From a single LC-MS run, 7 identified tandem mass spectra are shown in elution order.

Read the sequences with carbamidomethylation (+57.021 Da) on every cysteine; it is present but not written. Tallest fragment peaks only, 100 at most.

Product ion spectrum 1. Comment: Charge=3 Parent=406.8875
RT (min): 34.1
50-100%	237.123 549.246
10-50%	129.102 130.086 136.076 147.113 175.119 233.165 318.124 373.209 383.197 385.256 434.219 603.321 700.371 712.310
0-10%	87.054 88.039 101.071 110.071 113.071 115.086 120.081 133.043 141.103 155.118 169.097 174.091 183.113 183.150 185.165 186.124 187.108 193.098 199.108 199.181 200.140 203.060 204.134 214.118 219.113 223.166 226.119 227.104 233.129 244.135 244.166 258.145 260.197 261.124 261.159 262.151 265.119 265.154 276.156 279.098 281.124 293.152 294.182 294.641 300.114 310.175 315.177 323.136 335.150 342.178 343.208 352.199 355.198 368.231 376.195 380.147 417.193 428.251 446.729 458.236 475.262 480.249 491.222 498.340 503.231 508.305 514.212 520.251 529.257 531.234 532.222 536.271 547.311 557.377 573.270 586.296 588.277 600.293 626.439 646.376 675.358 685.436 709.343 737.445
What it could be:
* NLVNNKYPEK (prob. 0.99)
Modifications: none | Molecular formula: C54H87N15O17 | Precursor error: +0.2 ppm
Assigned peaks:
87.054 a1+
129.102 y1-H2O+
130.086 y1-NH3+
136.076 immonium Y
147.113 y1+
187.108 y3++
200.140 a2+
258.145 y2-H2O+
276.156 y2+
310.175 b3-NH3+
355.198 y3-H2O+
373.209 y3+
446.729 y7++
536.271 y4+

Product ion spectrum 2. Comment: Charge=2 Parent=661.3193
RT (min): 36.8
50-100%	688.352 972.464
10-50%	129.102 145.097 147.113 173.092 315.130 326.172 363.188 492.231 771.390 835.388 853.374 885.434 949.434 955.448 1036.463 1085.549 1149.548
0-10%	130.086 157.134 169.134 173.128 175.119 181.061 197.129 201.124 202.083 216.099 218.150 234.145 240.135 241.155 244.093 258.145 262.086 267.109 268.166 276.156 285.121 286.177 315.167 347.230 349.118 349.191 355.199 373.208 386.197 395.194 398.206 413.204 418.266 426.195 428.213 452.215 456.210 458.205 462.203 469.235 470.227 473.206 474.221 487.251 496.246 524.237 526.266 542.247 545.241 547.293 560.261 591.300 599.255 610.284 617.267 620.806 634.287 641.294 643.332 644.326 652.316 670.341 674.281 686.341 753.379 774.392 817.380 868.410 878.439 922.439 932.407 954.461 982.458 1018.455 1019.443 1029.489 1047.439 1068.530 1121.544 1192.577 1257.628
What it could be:
* TALSNM[Oxidation]PVESEK (prob. 0.99)
Modifications: oxidation on M6 | Molecular formula: C54H92N14O22S | Precursor error: +0.7 ppm
Assigned peaks:
129.102 y1-H2O+
130.086 y1-NH3+
145.097 a2+
147.113 y1+
169.134 internal-PV-CO
173.092 b2+
173.128 internal-LS-CO
197.129 internal-PV
201.124 internal-LS
202.083 internal-SN
258.145 y2-H2O+
262.086 internal-NM[Oxidation]
268.166 b3-H2O+
276.156 y2+
286.177 b3+
315.167 internal-LSN
326.172 internal-PVE
349.118 internal-SNM[Oxidation]
355.199 b4-H2O+
363.188 y3+
373.208 b4+
413.204 internal-PVES
458.205 internal-NM[Oxidation]PV
462.203 internal-LSNM[Oxidation]
470.227 b5-NH3+
473.206 internal-M[Oxidation]PVE
474.221 y4-H2O+
487.251 b5+
492.231 y4+
542.247 internal-PVESE
591.300 y5+
617.267 b6-NH3+
634.287 b6+
652.316 p-H2O++
670.341 y6-H2O+
688.352 y6+
771.390 y7-CH4SO+
817.380 y7-H2O+
835.388 y7+
885.434 y8-CH4SO+
932.407 y8-NH3+
949.434 y8+
972.464 y9-CH4SO+
1018.455 y9-H2O+
1019.443 y9-NH3+
1036.463 y9+
1085.549 y10-CH4SO+
1149.548 y10+

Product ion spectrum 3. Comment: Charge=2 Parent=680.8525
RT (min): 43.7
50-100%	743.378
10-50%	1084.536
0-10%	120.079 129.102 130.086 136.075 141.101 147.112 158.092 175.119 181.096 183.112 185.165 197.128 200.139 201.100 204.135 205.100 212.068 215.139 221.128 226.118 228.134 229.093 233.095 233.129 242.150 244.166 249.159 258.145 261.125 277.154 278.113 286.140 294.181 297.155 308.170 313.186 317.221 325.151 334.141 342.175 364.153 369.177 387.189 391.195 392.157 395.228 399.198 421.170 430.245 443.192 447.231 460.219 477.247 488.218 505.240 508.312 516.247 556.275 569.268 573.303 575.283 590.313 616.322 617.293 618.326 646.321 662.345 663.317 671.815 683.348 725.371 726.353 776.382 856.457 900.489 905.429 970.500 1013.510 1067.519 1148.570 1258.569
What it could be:
* IYNNIPAQSNAR (prob. 0.99)
Modifications: none | Molecular formula: C58H93N19O19 | Precursor error: +0.7 ppm
Assigned peaks:
136.075 immonium Y
158.092 y1-NH3+
175.119 y1+
200.139 internal-NI-CO
228.134 internal-NI
229.093 internal-NN
249.159 a2+
277.154 b2+
278.113 internal-YN
297.155 internal-PAQ
342.175 internal-NNI
391.195 b3+
392.157 internal-YNN
447.231 y4+
477.247 y9-NH3++
488.218 b4-NH3+
505.240 b4+
569.268 internal-PAQSNA
575.283 y5+
618.326 b5+
646.321 y6+
725.371 y7-H2O+
726.353 y7-NH3+
743.378 y7+
856.457 y8+
970.500 y9+
1067.519 y10-NH3+
1084.536 y10+

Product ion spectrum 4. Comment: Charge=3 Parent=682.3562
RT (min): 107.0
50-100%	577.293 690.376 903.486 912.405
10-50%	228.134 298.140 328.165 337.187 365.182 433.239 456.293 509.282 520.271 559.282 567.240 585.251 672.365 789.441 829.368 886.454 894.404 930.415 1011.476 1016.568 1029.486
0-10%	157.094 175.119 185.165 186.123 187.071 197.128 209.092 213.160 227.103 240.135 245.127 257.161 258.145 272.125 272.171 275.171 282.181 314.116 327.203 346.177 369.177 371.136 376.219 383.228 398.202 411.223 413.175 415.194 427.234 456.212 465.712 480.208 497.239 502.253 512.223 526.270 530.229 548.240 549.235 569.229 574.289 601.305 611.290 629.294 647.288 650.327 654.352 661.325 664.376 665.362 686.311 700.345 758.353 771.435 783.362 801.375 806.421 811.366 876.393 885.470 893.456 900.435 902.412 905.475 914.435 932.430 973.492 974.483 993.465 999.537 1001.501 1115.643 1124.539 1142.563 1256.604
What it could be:
* EPGVDSPFTVLNVLGSGTQK (prob. 0.99)
Modifications: none | Molecular formula: C90H145N23O31 | Precursor error: -0.4 ppm
Assigned peaks:
185.165 internal-VL-CO
209.092 b2-H2O+
213.160 internal-VL
227.103 b2+
228.134 internal-LN
245.127 internal-PF
257.161 y2-H2O+
258.145 y2-NH3+
272.125 internal-GVD
275.171 y2+
327.203 internal-VLN
328.165 internal-PFT-H2O
346.177 internal-PFT
365.182 b4-H2O+
369.177 internal-PGVD
376.219 y3+
433.239 y4+
480.208 b5-H2O+
502.253 y5-H2O+
520.271 y5+
559.282 y6-H2O+
567.240 b6-H2O+
577.293 y6+
585.251 b6+
672.365 y7-H2O+
690.376 y7+
771.435 y8-H2O+
789.441 y8+
801.375 a8+
811.366 b8-H2O+
829.368 b8+
885.470 y9-H2O+
886.454 y9-NH3+
903.486 y9+
912.405 b9-H2O+
930.415 b9+
999.537 y10-NH3+
1011.476 b10-H2O+
1016.568 y10+
1029.486 b10+
1115.643 y11+
1142.563 b11+
1256.604 b12+

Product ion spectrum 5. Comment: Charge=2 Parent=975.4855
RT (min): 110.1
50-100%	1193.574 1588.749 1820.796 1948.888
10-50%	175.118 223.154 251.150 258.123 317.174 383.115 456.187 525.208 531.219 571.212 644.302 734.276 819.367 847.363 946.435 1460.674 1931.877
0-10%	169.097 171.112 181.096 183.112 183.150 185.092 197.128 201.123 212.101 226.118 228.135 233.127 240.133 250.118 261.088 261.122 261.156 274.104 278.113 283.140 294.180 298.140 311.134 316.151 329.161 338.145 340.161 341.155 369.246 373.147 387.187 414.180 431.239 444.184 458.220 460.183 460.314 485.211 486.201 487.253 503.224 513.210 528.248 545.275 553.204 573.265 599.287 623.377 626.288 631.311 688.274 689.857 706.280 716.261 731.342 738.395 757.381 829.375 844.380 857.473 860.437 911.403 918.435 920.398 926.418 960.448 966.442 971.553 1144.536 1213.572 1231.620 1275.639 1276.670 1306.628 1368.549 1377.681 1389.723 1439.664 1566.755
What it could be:
* ISDAWAIPGWDDYLVTK (prob. 0.90)
Modifications: none | Molecular formula: C92H132N20O27 | Precursor error: -0.3 ppm
Assigned peaks:
183.112 b2-H2O+
201.123 b2+
298.140 b3-H2O+
316.151 b3+
387.187 b4+
460.314 y4+
573.265 b5+
623.377 y5+
626.288 b6-H2O+
644.302 b6+
738.395 y6+
757.381 b7+
1193.574 y10+
1377.681 y12+

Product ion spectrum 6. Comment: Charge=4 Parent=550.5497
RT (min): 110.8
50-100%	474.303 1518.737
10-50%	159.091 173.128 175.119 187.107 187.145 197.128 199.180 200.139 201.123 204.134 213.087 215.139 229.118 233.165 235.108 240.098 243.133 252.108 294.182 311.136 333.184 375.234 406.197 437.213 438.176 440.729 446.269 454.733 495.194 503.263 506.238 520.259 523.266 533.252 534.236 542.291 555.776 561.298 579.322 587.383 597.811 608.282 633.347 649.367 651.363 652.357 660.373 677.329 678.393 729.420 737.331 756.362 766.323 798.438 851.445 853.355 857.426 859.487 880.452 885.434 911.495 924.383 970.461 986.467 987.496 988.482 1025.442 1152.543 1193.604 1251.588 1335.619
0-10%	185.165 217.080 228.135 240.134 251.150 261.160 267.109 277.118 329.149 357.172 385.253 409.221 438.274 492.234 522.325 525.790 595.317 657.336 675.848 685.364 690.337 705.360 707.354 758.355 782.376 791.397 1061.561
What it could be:
* KHEALVSDLEAFGNTIVSLR (prob. 0.90)
Modifications: none | Molecular formula: C97H159N27O31 | Precursor error: +0.1 ppm
Assigned peaks:
175.119 y1+
375.234 y3+
440.729 b8++
474.303 y4+
579.322 b5+
587.383 y5+
595.317 y11-NH3++
651.363 y12-H2O++
660.373 y12++
678.393 b6+
880.452 b8+
1193.604 b11+

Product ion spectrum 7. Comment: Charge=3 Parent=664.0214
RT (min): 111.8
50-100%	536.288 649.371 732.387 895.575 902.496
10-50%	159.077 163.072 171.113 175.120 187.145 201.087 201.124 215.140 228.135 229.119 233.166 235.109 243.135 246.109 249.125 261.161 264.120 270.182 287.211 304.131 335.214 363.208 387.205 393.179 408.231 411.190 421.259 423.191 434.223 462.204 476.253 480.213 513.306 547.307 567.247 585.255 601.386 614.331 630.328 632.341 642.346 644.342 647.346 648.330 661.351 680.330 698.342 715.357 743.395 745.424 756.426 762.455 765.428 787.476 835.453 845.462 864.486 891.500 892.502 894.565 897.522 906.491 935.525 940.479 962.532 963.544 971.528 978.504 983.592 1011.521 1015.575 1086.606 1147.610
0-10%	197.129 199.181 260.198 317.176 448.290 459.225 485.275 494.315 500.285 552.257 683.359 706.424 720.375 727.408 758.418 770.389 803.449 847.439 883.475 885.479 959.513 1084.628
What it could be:
* TIVQAEIDSAAELIDFVR (prob. 0.99)
Modifications: none | Molecular formula: C88H144N22O30 | Precursor error: +0.3 ppm
Assigned peaks:
175.120 y1+
187.145 a2+
197.129 b2-H2O+
215.140 b2+
421.259 y3+
513.306 b5+
536.288 y4+
632.341 y5-NH3+
642.346 b6+
649.371 y5+
745.424 y6-NH3+
762.455 y6+
891.500 y7+
940.479 b9-NH3+
962.532 y8+
1015.575 y9-H2O+

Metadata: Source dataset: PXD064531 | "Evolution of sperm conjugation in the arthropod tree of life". Experimental condition: organism: Cuerna striata; material: spermatostyles (pooled from several males); extract: SDS-PAGE gel slice, in-gel tryptic digest; fraction: gel slice 2. Proteins were subjected to digestion with trypsin. Spectrometer: Orbitrap Fusion Lumos.